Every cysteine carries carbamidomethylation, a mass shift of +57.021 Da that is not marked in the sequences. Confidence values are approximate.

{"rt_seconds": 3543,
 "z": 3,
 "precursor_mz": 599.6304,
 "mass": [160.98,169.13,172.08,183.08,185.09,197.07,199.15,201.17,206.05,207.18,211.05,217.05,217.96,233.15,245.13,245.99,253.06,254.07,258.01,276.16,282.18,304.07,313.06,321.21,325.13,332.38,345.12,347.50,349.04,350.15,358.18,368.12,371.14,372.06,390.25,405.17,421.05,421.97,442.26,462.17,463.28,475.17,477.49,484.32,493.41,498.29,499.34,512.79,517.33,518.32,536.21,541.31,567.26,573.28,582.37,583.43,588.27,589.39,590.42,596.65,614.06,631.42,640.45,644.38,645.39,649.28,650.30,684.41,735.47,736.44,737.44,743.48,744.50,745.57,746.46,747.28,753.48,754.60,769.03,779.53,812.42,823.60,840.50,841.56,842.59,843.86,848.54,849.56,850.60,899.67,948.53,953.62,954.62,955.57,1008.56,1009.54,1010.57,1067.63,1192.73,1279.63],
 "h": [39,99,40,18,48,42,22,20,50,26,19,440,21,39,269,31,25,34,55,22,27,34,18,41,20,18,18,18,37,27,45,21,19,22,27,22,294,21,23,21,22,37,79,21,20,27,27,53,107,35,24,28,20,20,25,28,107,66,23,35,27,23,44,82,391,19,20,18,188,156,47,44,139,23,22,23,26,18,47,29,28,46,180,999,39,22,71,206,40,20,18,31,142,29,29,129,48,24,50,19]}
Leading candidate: FIPCSPFSDYVYK(+8)R(+10) (confidence 90%)
Mass error: -1.6 ppm | Explained intensity: 11% | Bond coverage: 9 of 13 | Protein: Dihydropyrimidinase-related protein 3 (DPYSL3, Q14195) | Position in protein: 468-481 | Organism: Homo sapiens | Neutral mass: 1795.869 Da | Order not fixed by the main ion series: F1-I2, P6-F7, S8-Y10
Annotated peaks:
849.56  b7
517.33  b9-H2O^2
1192.73  y9
185.09  y1
769.03  y12^2
358.18  b3
640.45  y10^2
321.21  y2
850.60  b7 M+1
233.15  a2
583.43  y4
484.32  y3
948.53  y7

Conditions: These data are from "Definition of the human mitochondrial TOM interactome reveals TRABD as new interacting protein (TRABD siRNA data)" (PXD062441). Biological source: Homo sapiens. The digest was prepared with trypsin. Mass spectrometer: Orbitrap Ascend. Fragmentation method: HCD. Fragment masses are of low resolution, good to about 0.5 m/z.